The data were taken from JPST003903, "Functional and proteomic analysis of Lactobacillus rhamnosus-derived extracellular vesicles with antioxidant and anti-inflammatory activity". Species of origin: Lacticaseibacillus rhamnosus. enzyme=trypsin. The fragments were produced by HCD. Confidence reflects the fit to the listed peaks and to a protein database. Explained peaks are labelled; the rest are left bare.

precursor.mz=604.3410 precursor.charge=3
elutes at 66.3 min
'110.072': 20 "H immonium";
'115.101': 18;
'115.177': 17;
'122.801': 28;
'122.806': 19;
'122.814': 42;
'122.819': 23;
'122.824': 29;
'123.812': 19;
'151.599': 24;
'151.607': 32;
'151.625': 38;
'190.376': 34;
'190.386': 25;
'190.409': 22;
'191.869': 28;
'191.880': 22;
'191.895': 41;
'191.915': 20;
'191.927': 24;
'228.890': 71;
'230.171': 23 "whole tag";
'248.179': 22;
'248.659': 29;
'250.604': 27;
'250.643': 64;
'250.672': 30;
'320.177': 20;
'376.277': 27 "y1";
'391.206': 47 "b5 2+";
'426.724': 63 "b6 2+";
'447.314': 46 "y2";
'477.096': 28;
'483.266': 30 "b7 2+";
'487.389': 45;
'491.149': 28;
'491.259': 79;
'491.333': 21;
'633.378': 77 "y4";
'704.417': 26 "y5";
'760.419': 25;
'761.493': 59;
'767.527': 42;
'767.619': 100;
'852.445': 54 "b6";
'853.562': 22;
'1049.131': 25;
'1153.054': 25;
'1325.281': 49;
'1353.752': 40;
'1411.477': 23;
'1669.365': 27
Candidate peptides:
1) [+229.1629]-HEEVGALAAAGEAK[+229.1629] [99%]
PTMs: a TMT 6/10/11-plex tag on the N-terminus and a TMT 6/10/11-plex tag on K14
Mass error: +1.2 ppm
Intensity explained: 23%
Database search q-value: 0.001
Species: Lacticaseibacillus rhamnosus
Precursor neutral mass: 1810.001 Da